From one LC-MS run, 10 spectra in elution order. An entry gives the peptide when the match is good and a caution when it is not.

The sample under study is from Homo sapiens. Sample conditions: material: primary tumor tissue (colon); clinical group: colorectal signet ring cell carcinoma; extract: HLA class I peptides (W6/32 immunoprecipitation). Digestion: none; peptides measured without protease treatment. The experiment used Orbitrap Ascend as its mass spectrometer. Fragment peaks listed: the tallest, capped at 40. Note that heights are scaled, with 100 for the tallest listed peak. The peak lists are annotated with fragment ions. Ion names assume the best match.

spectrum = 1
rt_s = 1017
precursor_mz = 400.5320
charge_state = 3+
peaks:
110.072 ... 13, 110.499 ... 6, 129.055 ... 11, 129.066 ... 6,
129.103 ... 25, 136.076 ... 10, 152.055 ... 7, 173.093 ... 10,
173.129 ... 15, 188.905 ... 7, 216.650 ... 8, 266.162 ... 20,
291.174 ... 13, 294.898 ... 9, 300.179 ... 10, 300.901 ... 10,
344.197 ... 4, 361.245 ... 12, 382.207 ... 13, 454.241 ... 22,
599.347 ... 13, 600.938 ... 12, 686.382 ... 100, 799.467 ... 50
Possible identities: unidentified
Measured neutral mass: 1198.574 Da

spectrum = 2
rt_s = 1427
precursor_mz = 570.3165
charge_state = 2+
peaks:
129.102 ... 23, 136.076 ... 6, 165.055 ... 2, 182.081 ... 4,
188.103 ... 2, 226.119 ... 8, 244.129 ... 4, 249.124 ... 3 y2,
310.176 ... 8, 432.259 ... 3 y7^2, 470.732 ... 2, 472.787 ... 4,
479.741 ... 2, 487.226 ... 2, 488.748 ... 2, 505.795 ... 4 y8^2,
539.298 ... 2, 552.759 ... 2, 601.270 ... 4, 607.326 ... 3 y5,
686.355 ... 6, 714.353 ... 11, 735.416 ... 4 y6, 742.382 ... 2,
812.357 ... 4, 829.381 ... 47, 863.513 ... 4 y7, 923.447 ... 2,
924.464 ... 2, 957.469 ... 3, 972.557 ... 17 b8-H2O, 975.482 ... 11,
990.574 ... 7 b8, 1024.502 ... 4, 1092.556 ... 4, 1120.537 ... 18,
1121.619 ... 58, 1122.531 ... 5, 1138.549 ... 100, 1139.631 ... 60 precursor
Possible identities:
* EFKKRTTVM (prob. 90%)
Mods: none
Matched intensity: 23%
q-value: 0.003
Source protein: Alpha-2-macroglobulin (A2M, P01023)
Measured neutral mass: 1138.618 Da
Residues whose order the peaks leave open: R5-T7
Likely interfering peptide: NTDRNIDKY (2+), giving y1 182.081, y2 310.176, b4 487.226, b5 601.270, b6 714.353, b7 829.381, b8 957.469, y8 1024.502

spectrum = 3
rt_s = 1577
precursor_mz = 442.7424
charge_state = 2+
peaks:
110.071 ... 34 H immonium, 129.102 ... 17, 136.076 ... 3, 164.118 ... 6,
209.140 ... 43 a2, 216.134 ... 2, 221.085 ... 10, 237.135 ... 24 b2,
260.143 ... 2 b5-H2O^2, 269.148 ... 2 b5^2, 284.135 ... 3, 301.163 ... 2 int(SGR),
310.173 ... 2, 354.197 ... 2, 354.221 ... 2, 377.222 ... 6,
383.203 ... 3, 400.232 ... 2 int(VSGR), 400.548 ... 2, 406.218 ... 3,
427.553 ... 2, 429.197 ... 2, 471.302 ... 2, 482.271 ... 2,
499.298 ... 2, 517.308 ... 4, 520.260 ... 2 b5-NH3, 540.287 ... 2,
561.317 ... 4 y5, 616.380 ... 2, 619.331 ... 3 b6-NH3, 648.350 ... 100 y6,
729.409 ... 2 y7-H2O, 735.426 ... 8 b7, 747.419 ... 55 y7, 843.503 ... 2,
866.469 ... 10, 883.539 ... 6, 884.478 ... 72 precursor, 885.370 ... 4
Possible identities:
* HVSGRVVM (prob. 95%)
Mods: none
Matched intensity: 78%
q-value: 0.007
Source protein: AP-2 complex subunit mu (AP2M1, Q96CW1)
Measured neutral mass: 883.470 Da
Residues whose order the peaks leave open: G4-R5

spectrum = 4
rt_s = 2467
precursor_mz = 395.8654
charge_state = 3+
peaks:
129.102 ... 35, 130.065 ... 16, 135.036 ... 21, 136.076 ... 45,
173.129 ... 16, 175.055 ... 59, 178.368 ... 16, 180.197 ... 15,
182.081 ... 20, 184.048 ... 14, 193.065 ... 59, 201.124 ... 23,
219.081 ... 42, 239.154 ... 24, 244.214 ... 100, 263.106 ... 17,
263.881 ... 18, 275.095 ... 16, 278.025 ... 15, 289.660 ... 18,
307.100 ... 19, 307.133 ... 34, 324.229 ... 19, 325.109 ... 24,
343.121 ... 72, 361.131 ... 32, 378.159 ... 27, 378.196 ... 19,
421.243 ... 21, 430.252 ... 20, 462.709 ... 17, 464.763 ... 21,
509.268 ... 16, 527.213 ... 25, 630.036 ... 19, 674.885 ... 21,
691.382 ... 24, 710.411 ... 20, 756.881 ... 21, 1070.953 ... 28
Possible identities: none found
Measured neutral mass: 1184.574 Da

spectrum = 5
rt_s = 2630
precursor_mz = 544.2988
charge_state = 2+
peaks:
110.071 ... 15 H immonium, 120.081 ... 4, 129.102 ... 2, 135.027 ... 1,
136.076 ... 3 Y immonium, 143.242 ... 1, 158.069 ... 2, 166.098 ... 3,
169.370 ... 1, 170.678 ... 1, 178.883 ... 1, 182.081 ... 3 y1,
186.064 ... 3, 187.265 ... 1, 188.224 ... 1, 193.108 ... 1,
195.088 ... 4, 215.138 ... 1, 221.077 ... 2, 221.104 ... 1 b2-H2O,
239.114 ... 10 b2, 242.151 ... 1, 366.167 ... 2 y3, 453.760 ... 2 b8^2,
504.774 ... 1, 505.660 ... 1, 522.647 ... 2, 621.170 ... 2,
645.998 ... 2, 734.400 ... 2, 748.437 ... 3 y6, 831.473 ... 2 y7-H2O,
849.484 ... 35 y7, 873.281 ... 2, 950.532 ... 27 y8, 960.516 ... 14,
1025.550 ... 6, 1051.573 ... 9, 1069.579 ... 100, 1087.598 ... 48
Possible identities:
* HTTILRPSY (prob. 95%)
Mods: none
Matched intensity: 32%
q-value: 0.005
Source protein: Dual specificity protein phosphatase CDC14A (CDC14A, Q9UNH5)
Measured neutral mass: 1086.583 Da
Residues whose order the peaks leave open: I4-R6, P7-S8

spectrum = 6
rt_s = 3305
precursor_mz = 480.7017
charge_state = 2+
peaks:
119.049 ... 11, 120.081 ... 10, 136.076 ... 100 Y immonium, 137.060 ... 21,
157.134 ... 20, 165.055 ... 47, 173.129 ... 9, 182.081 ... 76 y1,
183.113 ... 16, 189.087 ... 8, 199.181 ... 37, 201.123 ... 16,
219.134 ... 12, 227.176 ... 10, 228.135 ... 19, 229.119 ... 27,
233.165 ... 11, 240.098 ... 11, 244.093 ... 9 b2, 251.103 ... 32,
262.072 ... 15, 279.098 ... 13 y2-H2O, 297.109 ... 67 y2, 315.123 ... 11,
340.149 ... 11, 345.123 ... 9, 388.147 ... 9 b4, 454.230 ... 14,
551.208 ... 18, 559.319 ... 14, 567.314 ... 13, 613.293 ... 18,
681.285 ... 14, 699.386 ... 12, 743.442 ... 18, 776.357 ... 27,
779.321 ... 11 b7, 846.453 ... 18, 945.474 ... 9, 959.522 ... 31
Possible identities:
* ENGSLYDY (prob. 80%)
* YSDQGIDY (prob. 15%)
Measured neutral mass: 959.389 Da

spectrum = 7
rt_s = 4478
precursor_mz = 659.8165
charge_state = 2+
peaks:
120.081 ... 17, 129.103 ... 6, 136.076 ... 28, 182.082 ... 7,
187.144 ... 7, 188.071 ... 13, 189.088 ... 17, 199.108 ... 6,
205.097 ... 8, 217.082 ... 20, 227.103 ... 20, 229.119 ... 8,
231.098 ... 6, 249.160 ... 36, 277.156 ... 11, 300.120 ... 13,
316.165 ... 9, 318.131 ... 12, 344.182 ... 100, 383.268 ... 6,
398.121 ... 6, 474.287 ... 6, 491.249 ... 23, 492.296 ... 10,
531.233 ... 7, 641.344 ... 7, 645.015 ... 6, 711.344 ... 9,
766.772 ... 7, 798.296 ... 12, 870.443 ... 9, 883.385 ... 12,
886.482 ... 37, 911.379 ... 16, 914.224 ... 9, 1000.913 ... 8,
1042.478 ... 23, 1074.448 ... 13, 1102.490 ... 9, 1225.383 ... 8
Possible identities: unidentified
Measured neutral mass: 1317.618 Da

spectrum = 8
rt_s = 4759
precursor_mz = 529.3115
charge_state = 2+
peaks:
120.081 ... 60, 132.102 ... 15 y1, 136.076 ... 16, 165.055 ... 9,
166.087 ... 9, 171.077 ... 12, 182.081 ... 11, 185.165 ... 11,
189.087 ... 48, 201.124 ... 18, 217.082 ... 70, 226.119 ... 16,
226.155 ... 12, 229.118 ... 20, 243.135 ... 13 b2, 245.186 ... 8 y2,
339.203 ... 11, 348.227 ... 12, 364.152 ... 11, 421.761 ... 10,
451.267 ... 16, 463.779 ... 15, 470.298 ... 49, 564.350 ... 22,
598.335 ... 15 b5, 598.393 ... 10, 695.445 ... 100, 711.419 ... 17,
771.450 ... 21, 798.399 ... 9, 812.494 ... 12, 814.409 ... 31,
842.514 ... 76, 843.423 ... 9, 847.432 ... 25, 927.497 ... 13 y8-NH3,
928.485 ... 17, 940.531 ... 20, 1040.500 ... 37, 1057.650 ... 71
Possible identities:
* LEIELQSLL (prob. 20%)
* QRLKREEV (prob. 15%)
* KLVEVIEEV (prob. 15%)
* LGLATLLEEV (prob. 10%)
Measured neutral mass: 1056.608 Da
Likely interfering peptide: SEFPKPQIL (2+), giving b2 217.082, b3 364.152, y4 470.298, y5 598.393, y6 695.445, b7 814.409, y7 842.514

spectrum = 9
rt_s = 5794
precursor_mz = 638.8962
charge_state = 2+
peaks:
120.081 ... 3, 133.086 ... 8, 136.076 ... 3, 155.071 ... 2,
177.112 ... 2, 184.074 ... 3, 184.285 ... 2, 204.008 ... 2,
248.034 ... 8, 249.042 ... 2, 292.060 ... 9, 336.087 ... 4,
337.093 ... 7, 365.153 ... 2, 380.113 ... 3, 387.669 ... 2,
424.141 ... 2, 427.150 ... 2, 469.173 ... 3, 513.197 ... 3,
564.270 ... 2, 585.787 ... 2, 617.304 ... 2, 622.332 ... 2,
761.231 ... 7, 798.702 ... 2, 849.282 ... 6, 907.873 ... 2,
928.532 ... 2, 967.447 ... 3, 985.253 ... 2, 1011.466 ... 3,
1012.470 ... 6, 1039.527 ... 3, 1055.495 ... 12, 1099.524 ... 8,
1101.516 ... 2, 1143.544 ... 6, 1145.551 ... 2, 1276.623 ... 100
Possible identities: none found
Measured neutral mass: 1275.778 Da

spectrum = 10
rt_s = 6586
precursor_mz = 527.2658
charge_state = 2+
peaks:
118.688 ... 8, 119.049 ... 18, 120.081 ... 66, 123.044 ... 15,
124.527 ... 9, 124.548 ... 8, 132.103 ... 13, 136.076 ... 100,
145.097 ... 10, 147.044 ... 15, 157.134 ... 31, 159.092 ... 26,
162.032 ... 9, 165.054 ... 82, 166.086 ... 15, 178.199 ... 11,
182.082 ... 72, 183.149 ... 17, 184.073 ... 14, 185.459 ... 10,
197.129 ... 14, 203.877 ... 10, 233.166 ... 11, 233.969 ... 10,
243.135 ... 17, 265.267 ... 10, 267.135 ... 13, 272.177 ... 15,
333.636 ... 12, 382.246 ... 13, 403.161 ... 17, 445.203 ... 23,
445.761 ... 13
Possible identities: unknown
Measured neutral mass: 1052.517 Da